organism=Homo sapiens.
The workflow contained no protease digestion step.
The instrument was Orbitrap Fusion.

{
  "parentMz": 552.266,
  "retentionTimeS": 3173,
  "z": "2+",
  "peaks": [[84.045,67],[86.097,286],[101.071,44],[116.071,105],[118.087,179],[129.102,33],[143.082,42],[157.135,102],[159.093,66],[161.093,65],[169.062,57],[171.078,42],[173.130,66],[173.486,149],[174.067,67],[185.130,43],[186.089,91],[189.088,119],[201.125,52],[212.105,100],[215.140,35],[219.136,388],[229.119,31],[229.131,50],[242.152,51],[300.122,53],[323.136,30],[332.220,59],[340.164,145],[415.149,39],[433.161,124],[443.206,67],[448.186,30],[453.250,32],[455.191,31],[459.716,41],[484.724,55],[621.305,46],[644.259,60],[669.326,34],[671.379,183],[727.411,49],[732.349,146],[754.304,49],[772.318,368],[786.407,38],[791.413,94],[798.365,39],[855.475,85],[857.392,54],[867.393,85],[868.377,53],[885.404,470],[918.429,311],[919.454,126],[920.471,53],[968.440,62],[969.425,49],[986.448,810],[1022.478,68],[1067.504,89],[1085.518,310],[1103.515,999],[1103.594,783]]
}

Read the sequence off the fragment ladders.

With a charge of 2+, the precursor at m/z 552.266 amounts to 1102.517 Da as a neutral molecule.

y series from the C-terminal end, starting value H2O + H+ (19.018):
y1 118.087: +99.069 = V
y2 219.136: +101.049 = T
y3 332.220: +113.084 = L/I
y? 671.379: +339.159 = a gap, not read here
y? 786.407: +115.028 = D
From the final y ion to the full peptide (MH+): 317.12 = a gap, perhaps M + W

b ions read from the N-terminal end; the starting point is a proton (1.007):
b2 189.088: +188.081 = a gap, perhaps G + M, or S + T
b4 433.161: +244.073 = a gap, perhaps D + E, or M(+15.99) + P
b6 644.259: +211.098 = a gap, perhaps N + P
b7 772.318: +128.059 = Q
b8 885.404: +113.086 = L/I
b9 986.448: +101.044 = T
The last b ion falls 99.07 short of MH+ minus water, which corresponds to V

Across the two ladders, b 189.088 to the complement of y 786.407: 129.04 = E

What the steps support is <gap 188.081>ED<gap 211.098>QLTV; they leave the rest open. L stands for leucine or isoleucine, which have the same mass.

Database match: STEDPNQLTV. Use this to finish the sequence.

188.081 = ST (calculated 188.080)
211.098 = PN (calculated 211.096)
Calculated mass 1102.514 Da; observed 1102.517 Da.

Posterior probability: 99%
Fragment ions:
immonium E-H2O: 84.045
immonium L/I: 86.097
immonium Q: 101.071
y1: 118.087
a2: 161.093
b2-H2O: 171.078
b2: 189.088
y2-H2O: 201.125
internal PN: 212.105
internal LT: 215.140
y2: 219.136
internal QL: 242.152
b3-H2O: 300.122
y3: 332.220
internal PNQ: 340.164
b4-H2O: 415.149
b4: 433.161
internal PNQL: 453.250
internal DPNQ: 455.191
b6: 644.259
y6: 671.379
b7-H2O: 754.304
b7: 772.318
y7: 786.407
b8-H2O: 867.393
b8-NH3: 868.377
b8: 885.404
b9-H2O: 968.440
b9-NH3: 969.425
b9: 986.448